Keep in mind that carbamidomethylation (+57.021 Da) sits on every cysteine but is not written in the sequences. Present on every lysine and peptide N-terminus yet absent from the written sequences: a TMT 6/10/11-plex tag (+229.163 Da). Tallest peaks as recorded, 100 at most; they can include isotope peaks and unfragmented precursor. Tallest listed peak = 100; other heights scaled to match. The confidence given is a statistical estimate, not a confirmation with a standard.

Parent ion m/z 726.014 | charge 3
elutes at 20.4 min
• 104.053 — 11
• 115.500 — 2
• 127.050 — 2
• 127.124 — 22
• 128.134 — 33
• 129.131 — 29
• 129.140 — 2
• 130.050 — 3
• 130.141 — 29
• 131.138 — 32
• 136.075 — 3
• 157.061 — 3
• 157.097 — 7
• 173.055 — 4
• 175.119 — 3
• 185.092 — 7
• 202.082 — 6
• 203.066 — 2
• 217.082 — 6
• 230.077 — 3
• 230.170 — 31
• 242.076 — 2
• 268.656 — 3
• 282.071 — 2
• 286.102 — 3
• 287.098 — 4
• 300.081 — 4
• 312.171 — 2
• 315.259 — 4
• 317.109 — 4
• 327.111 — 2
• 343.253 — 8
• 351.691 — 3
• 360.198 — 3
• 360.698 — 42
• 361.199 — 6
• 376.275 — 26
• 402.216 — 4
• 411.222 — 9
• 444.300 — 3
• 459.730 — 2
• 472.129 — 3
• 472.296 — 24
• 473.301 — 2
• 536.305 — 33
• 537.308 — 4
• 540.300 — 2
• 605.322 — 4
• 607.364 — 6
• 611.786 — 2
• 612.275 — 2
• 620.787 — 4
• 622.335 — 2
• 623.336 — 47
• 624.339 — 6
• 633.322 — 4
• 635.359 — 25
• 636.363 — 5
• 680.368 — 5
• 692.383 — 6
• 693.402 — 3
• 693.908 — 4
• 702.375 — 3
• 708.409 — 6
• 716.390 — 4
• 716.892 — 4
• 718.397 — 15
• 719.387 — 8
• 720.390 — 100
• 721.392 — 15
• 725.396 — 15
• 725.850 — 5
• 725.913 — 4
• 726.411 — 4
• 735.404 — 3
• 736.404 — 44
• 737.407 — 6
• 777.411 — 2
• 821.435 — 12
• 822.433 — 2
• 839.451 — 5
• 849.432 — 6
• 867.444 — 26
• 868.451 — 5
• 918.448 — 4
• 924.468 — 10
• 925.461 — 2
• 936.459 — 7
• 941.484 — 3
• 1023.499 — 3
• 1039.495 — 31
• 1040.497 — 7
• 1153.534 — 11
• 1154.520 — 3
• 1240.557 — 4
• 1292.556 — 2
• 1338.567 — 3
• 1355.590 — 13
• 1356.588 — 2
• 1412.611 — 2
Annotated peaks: 376.275 [y1], 536.305 [y2], 268.656 [y2 2+], 623.336 [y3], 312.171 [y3 2+], 720.390 [y4], 360.698 [y4 2+], 821.435 [y5], 411.222 [y5 2+], 936.459 [y6], 1023.499 [y7], 343.253 [b1], 472.296 [b2], 635.359 [b3], 736.404 [b4], 867.444 [b5], 924.468 [b6], 1039.495 [b7], 1153.534 [b8], 1240.557 [b9], 1355.590 [b10], 605.322 [y3-H2O], 702.375 [y4-H2O], 351.691 [y4-H2O 2+], 402.216 [y5-H2O 2+], 918.448 [y6-H2O], 459.730 [y6-H2O 2+], 1292.556 [y10-NH3], 718.397 [b4-H2O], 849.432 [b5-H2O], 1338.567 [b10-NH3], 315.259 [a1], 444.300 [a2], 607.364 [a3], 708.409 [a4], 839.451 [a5], 157.097 [PS-CO internal], 173.055 [GD internal], 185.092 [PS internal], 202.082 [NS internal], 203.066 [SD internal], 217.082 [DT internal], 230.077 [DN internal], 287.098 [GDN internal], 317.109 [DNS internal], 104.053 [imm. M], 136.075 [imm. Y], 230.170 [tag ion], 127.124 [reporter], 128.134 [reporter], 129.131 [reporter], 129.140 [reporter], 130.141 [reporter], 131.138 [reporter], 361.199 [y4 2+ iso1], 473.301 [b2 iso1], 537.308 [y2 iso1], 624.339 [y3 iso1], 636.363 [b3 iso1], 721.392 [y4 iso1], 737.407 [b4 iso1], 822.433 [y5 iso1], 868.451 [b5 iso1], 1040.497 [b7 iso1], 1356.588 [b10 iso1]
Top hit: LEYTMGDNSDTPSCK (99%)
Explained intensity: 87% | Bond coverage: 14 of 14 | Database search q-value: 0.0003 | Protein match: Eukaryotic translation initiation factor 4 gamma 1 (EIF4G1, A0A8V0Z8Y0) | Residues the ladder does not order: none

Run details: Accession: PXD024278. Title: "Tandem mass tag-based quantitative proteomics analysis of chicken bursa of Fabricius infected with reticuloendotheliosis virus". This sample is of Gallus gallus origin. Recorded for this sample: strain: specific-pathogen-free chicken; material: bursa of Fabricius; fraction: 5. Digestion enzyme: trypsin. Acquisition: HCD on Q Exactive Plus.